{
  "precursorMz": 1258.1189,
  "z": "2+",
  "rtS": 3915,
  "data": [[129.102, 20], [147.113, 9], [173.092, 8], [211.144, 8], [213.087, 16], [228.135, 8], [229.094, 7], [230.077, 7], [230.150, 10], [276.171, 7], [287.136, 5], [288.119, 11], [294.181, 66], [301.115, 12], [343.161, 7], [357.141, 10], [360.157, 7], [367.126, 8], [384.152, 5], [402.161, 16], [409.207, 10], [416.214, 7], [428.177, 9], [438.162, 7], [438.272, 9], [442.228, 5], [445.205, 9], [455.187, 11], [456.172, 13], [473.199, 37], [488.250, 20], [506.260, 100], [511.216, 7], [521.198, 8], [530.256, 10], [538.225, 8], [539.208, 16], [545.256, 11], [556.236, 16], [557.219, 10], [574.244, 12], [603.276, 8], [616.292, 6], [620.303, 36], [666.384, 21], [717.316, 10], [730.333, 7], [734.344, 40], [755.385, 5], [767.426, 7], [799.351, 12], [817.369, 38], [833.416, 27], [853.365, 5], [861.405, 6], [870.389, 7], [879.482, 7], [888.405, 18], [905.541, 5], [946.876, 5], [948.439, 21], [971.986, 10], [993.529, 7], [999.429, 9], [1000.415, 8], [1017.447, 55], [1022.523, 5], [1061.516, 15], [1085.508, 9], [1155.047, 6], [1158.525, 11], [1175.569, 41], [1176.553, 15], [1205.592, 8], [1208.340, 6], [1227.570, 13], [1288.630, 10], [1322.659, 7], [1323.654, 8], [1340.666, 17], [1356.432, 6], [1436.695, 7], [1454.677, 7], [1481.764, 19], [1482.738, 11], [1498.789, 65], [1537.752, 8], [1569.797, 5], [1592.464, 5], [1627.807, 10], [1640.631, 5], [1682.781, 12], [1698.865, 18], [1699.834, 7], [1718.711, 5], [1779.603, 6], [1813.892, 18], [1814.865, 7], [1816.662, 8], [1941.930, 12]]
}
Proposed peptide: TADNATKN[Deamidated]AEPLINLDVNNPDFK, 0.99
Molecular formula: C108H171N29O40; Calculated monoisotopic mass: 2514.2238 Da; Precursor mass error: -0.2 ppm; Share of listed intensity explained: 76%; Cleavages seen: 20 of 22; Protein: RNA transcription, translation and transport factor protein (RTRAF, Q9Y224); Species: Homo sapiens; Order not fixed by the main ion series: T1-A2, P11-L12
Fragment annotation: 129.102 = y1-H2O+; 147.113 = y1+; 173.092 = b2+; 211.144 = internal PL; 213.087 = internal PD; 228.135 = internal IN; 229.094 = internal NN; 230.077 = internal DN; 230.150 = internal TK; 276.171 = y2-H2O+; 287.136 = internal NAT; 288.119 = b3+; 294.181 = y2+; 301.115 = internal ADN; 343.161 = internal NLD; 360.157 = internal PDF; 384.152 = b4-H2O+; 402.161 = b4+; 409.207 = y3+; 416.214 = internal ATKN[Deamidated]; 438.272 = internal PLIN; 442.228 = internal NLDV; 445.205 = a5+; 455.187 = b5-H2O+; 456.172 = b5-NH3+; 473.199 = b5+; 488.250 = y4-H2O+; 506.260 = y4+; 556.236 = b6-H2O+; 557.219 = b6-NH3+; 574.244 = b6+; 603.276 = y5-NH3+; 620.303 = y5+; 666.384 = internal PLINLD; 717.316 = y6-NH3+; 734.344 = y6+; 799.351 = b8-H2O+; 817.369 = b8+; 833.416 = y7+; 870.389 = b9-H2O+; 888.405 = b9+; 948.439 = y8+; 999.429 = b10-H2O+; 1000.415 = b10-NH3+; 1017.447 = b10+; 1061.516 = y9+; 1175.569 = y10+; 1176.553 = b22-NH3++; 1227.570 = b12+; 1322.659 = b13-H2O+; 1323.654 = b13-NH3+; 1340.666 = b13+; 1436.695 = b14-H2O+; 1481.764 = y13-NH3+; 1498.789 = y13+; 1698.865 = y15+; 1813.892 = y16+

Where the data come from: The sample under study is from Homo sapiens. Digestion was done with trypsin. Note that fragmentation was by HCD.